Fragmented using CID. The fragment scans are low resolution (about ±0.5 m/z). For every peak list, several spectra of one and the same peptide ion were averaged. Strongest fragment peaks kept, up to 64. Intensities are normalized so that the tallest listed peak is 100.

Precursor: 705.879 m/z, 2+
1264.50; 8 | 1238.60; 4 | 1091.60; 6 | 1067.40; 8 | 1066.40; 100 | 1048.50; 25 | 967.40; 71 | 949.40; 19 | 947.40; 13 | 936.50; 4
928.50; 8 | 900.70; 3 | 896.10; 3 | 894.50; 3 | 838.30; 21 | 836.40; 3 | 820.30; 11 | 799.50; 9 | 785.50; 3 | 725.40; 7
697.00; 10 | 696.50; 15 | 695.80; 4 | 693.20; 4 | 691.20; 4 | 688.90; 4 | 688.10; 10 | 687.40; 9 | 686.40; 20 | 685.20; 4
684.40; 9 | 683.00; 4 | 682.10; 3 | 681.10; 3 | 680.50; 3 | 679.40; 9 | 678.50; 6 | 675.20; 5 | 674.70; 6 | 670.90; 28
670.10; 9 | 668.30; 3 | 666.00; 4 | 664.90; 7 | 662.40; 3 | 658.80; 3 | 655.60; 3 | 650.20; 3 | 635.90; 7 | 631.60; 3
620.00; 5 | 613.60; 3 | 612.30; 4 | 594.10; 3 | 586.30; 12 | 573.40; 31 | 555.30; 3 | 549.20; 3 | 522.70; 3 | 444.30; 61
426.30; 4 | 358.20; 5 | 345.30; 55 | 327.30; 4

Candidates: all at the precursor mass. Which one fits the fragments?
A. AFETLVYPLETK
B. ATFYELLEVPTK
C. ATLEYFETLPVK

Candidate B.

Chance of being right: 0.99
Interpreted peaks: 1066.40 is b9+, 967.40 is b8+, 444.30 is y4+, 345.30 is y3+, 573.40 is y5+, 1048.50 is b9-H2O+, 838.30 is b7+, 686.40 is y6+, 949.40 is b8-H2O+, 820.30 is b7-H2O+, 697.00 is precursor-H2O++, 799.50 is y7+, 687.40 is y6+ isotope, 1264.50 is b11+, 928.50 is y8+, 1067.40 is b9+ isotope, 725.40 is b6+, 1091.60 is y9+, 620.00 is y10++, 1238.60 is y10+, 426.30 is y4-H2O+, 327.30 is y3-H2O+, 612.30 is b5+, 555.30 is y5-H2O+, 594.10 is b5-H2O+, 668.30 is y6-H2O+